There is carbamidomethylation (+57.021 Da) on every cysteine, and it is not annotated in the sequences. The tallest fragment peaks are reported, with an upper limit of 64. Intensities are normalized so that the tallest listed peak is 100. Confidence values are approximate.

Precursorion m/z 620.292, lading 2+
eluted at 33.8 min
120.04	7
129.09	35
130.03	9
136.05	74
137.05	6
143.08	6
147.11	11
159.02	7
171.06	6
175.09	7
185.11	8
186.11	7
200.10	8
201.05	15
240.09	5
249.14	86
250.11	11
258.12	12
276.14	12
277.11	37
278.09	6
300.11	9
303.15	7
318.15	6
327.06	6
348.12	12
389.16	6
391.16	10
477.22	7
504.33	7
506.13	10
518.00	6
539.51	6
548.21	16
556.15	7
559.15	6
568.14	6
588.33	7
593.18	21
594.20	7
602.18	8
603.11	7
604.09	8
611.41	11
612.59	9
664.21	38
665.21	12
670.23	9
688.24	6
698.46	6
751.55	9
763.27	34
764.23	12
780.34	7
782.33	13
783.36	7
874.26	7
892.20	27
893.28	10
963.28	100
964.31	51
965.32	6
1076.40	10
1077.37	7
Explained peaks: y1-H2O+ (129.09), y1+ (147.11), a2+ (249.14), y2-H2O+ (258.12), y2+ (276.14), b2+ (277.11), b3+ (348.12), y3+ (391.16), b4+ (477.22), y4+ (506.13), a5+ (548.21), y5+ (593.18), y5+ 13C (594.20), prec-H2O++ (611.41), y6+ (664.21), y6+ 13C (665.21), y7+ (763.27), y7+ 13C (764.23), y8-H2O+ (874.26), y8+ (892.20), y8+ 13C (893.28), y9+ (963.28), y10+ (1076.40), y10+ 13C (1077.37)
Candidates:
* YLAEVASDDEK, probability 99%
Molecular formula: C53H82N12O22
Matched intensity: 57%
Bonds covered: 10 of 10
From protein: 14-3-3 domain-containing protein (A0A913XGI1)
Order not fixed by the main ion series: none

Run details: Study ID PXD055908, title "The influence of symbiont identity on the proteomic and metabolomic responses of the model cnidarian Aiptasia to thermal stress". The biological source of the sample is Exaiptasia diaphana. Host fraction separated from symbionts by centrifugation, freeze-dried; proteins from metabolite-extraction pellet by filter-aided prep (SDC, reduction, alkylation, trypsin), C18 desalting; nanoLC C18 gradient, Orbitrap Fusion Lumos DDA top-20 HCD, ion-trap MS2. The protease used was trypsin. Fragmentation was carried out by HCD, with Orbitrap Fusion Lumos as the instrument. Fragment masses are of low resolution, good to about 0.5 m/z.